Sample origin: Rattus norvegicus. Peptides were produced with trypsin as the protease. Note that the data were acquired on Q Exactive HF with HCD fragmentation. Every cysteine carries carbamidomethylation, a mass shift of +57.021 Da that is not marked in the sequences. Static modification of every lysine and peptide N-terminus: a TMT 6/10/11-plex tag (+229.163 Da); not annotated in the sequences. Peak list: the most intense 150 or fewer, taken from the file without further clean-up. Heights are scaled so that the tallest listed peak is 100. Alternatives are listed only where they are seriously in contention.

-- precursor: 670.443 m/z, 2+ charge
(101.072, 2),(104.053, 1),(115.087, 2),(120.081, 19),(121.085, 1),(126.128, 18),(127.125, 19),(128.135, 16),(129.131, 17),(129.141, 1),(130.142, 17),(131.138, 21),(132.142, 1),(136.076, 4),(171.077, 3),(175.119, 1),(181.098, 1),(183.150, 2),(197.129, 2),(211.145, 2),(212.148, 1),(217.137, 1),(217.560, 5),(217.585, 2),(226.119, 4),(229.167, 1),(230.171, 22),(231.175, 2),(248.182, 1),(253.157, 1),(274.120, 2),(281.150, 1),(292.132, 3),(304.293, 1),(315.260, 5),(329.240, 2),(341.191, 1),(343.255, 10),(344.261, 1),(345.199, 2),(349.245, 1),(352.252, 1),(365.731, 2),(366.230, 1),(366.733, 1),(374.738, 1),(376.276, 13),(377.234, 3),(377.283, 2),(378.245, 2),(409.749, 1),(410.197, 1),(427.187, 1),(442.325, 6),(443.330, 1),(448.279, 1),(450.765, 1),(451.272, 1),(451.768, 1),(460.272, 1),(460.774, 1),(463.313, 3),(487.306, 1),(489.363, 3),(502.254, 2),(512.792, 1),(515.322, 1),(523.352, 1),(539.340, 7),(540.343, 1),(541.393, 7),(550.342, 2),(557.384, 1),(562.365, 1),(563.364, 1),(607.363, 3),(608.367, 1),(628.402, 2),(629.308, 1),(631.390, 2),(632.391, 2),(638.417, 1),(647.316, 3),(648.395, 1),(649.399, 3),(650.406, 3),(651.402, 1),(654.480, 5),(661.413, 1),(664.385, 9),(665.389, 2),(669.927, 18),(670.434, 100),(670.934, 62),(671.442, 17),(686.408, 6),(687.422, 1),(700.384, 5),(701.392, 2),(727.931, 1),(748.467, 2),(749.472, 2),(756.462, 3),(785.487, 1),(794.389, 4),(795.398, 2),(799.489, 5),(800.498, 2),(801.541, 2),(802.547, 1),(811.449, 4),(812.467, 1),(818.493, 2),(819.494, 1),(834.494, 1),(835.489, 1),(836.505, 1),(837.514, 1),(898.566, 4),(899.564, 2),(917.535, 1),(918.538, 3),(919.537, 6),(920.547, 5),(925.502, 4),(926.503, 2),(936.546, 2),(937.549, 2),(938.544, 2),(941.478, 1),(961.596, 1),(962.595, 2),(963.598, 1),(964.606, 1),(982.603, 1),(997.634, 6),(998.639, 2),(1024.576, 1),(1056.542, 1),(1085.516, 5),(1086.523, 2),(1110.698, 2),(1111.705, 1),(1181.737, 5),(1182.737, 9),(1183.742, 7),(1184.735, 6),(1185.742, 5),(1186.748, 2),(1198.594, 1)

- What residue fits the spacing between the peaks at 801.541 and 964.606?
  They sit 163.065 apart, and that matches tyrosine (Y) (residue mass 163.063).

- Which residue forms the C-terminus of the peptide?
  K, that is, lysine.

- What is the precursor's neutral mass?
  Result 1338.871 Da; calc: (m/z − 1.00728) × 2.

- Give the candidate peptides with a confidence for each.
  IVVLFYK, probability 0.99

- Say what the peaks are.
  230.171  cleaved tag
131.138  tag reporter
120.081  F immonium
127.125  tag reporter
126.128  tag reporter
129.131  tag reporter
130.142  tag reporter
128.135  tag reporter
376.276  y1
343.255  b1
539.340  y2
541.393  b3
686.408  y3
442.325  b2
997.634  y6
799.489  y4
315.260  a1
654.480  b4
136.076  Y immonium
898.566  y5
377.283  y1 isotope
998.639  y6 isotope
801.541  b5
800.498  y4 isotope
899.564  y5 isotope
231.175  cleaved tag isotope
344.261  b1 isotope
540.343  y2 isotope
964.606  b6
121.085  F immonium isotope
129.141  tag reporter
132.142  tag reporter isotope
443.330  b2 isotope
802.547  b5 isotope

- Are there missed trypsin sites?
  No site was missed.